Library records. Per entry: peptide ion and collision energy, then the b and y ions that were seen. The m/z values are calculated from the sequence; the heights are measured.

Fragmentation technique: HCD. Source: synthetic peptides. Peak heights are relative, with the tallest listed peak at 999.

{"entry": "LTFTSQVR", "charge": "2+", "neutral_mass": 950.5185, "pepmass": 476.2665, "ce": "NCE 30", "mz": [175.119, 215.139, 274.187, 369.201, 402.246, 489.278, 590.326, 737.394, 838.442], "I": [110, 230, 30, 20, 50, 360, 599, 999, 300], "annotation": ["y1", "b2", "y2", "y6^2", "y3", "y4", "y5", "y6", "y7"]}

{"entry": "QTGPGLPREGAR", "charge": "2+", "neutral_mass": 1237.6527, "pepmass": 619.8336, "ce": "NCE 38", "mz": [175.119, 230.114, 246.156, 287.135, 303.178, 343.191, 399.733, 428.243, 432.220, 441.209, 476.770, 497.259, 505.281, 532.778, 554.293, 555.804, 588.321, 685.374, 798.458, 807.447, 855.480, 936.490, 952.532, 1009.554, 1064.548, 1110.601], "I": [999, 333, 22, 67, 688, 222, 67, 22, 222, 44, 333, 89, 621, 44, 22, 377, 22, 244, 44, 89, 44, 289, 111, 244, 266, 67], "annotation": ["y1", "b2", "y2", "b3", "y3", "y6^2", "y7^2", "y8^2", "y4", "b5", "y9^2", "b10^2", "y10^2", "b11^2", "b6", "y11^2", "y5", "y6", "y7", "b8", "y8", "b9", "y9", "y10", "b11", "y11"]}

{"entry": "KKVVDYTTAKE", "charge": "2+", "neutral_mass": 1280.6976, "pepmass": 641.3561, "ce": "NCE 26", "mz": [257.197, 276.155, 347.193, 356.266, 455.334, 503.782, 549.288, 567.830, 570.361, 577.309, 712.351, 827.378, 926.447, 935.520, 1006.557, 1025.515, 1153.610], "I": [293, 222, 71, 202, 202, 61, 91, 999, 212, 686, 313, 212, 333, 151, 666, 565, 403], "annotation": ["b2", "y2", "y3", "b3", "b4", "b9^2", "y5", "b10^2", "b5", "y10^2", "y6", "y7", "y8", "b8", "b9", "y9", "y10"]}

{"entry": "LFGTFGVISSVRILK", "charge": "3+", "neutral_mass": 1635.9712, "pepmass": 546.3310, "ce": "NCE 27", "mz": [147.113, 261.160, 318.181, 419.229, 458.303, 536.348, 609.882, 660.406, 688.917, 715.482, 762.451, 802.515, 915.599, 1071.688], "I": [20, 110, 20, 10, 10, 60, 110, 60, 999, 30, 380, 90, 90, 30], "annotation": ["y1", "b2", "b3", "b4", "y8^2", "y10^2", "y11^2", "y12^2", "y13^2", "y6", "y14^2", "y7", "y8", "y10"]}

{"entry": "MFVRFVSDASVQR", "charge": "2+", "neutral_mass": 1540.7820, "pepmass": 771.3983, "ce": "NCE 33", "mz": [175.119, 279.116, 534.286, 560.315, 675.342, 762.374, 861.442, 982.482, 1008.511, 1053.519, 1140.551, 1239.619, 1367.678], "I": [523, 238, 95, 999, 48, 571, 190, 666, 285, 48, 143, 95, 190], "annotation": ["y1", "b2", "b4", "y5", "y6", "y7", "y8", "b8", "y9", "b9", "b10", "b11", "b12"]}

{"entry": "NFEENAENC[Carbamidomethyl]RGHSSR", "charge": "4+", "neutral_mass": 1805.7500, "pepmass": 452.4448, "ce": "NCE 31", "mz": [175.119, 243.625, 262.119, 262.151, 287.137, 325.151, 349.183, 350.186, 368.165, 391.161, 391.844, 429.858, 430.201, 472.873, 486.242, 487.223, 551.744, 564.910, 587.263, 644.284, 705.284, 708.805, 773.327], "I": [90, 30, 90, 50, 10, 80, 220, 90, 20, 30, 130, 100, 300, 60, 50, 999, 839, 110, 629, 589, 40, 280, 60], "annotation": ["y1", "y4^2", "b2", "y2", "y7^3", "y8^3", "y3", "y6^2", "y9^3", "b3", "y10^3", "y11^3", "y7^2", "y12^3", "y4", "y8^2", "y9^2", "y14^3", "y10^2", "y11^2", "b6", "y12^2", "y13^2"]}

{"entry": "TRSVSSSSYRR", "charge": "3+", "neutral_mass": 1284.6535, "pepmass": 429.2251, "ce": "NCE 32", "mz": [175.119, 258.156, 345.188, 421.709, 444.257, 471.244, 514.760, 531.289, 556.278, 618.321, 705.353], "I": [389, 111, 111, 278, 278, 166, 999, 222, 222, 166, 55], "annotation": ["y1", "b2", "b3", "y7^2", "b4", "y8^2", "y9^2", "b5", "b10^2", "b6", "b7"]}

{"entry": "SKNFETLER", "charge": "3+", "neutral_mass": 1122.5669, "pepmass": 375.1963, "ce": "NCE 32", "mz": [175.119, 209.126, 216.134, 259.650, 303.648, 304.162, 330.177, 354.172, 417.246, 477.246, 518.293, 606.288, 647.336], "I": [999, 60, 320, 10, 20, 849, 250, 20, 769, 170, 939, 30, 70], "annotation": ["y1", "y3^2", "b2", "y4^2", "b5^2", "y2", "b3", "b6^2", "y3", "b4", "y4", "b5", "y5"]}

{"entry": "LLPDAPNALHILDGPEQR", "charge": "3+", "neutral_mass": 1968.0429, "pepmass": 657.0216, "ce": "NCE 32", "mz": [175.119, 227.175, 303.178, 521.788, 529.273, 532.778, 586.294, 589.320, 624.838, 681.860, 701.321, 721.388, 730.386, 765.905, 814.405, 823.418, 871.945, 927.489, 928.487, 1042.568, 1064.548, 1177.632, 1248.670, 1362.712, 1459.765], "I": [100, 230, 200, 30, 70, 150, 999, 30, 40, 50, 310, 30, 659, 509, 509, 330, 450, 300, 140, 30, 320, 80, 30, 20, 30], "annotation": ["y1", "b2", "y2", "b10^2", "y4", "y9^2", "y5", "y10^2", "y11^2", "y12^2", "y6", "b7", "y13^2", "y14^2", "y7", "y15^2", "y16^2", "y8", "y17^2", "b10", "y9", "y10", "y11", "y12", "y13"]}

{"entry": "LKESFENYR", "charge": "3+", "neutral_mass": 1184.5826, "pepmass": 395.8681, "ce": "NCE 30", "mz": [175.119, 242.186, 338.182, 371.229, 452.225, 458.261, 536.757, 581.268, 605.329, 728.336, 815.368, 944.411], "I": [460, 90, 430, 50, 999, 80, 90, 490, 170, 30, 150, 110], "annotation": ["y1", "b2", "y2", "b3", "y3", "b4", "y8^2", "y4", "b5", "y5", "y6", "y7"]}

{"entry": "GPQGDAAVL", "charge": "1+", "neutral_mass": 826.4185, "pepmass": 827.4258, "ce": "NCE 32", "mz": [155.081, 283.140, 340.162, 455.188, 526.226, 597.263, 696.331], "I": [160, 779, 220, 969, 859, 999, 819], "annotation": ["b2", "b3", "b4", "b5", "b6", "b7", "b8"]}